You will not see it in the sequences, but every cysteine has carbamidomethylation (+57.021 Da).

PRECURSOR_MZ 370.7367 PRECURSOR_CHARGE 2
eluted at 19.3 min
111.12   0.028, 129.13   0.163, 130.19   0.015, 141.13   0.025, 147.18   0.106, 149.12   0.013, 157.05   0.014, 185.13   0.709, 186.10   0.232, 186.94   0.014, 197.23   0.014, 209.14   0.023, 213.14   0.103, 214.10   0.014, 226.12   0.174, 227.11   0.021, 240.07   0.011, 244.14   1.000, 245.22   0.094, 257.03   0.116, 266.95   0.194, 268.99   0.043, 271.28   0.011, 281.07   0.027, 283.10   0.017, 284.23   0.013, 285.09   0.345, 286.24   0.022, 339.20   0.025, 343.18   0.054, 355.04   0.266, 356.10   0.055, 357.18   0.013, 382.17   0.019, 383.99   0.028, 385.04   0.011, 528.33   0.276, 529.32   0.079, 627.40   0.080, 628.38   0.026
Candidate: IVGGAVPK
Estimated confidence: 0.99
Other candidates: n/a
PTMs: none | Mass error: -0.5 ppm | Bond coverage: 5 of 7 | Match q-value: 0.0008 | Precursor neutral mass: 739.459 Da
Peak identities: y2 at 244.14; a2 at 185.13; y6 at 528.33; y2-H2O at 226.12; y1-H2O at 129.13; y1 at 147.18; b2 at 213.14; y7 at 627.40; y6 iso1 at 529.32; y3 at 343.18; y7 iso1 at 628.38

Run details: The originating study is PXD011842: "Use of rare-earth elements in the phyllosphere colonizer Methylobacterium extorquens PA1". Sample from Methylorubrum extorquens PA1. The sample: strain: PA1; material: bacterial cells. Enzymatic digestion was performed using trypsin. The spectra come from Orbitrap Fusion, and fragmentation was by HCD. The fragment scans are low resolution (about ±0.5 m/z).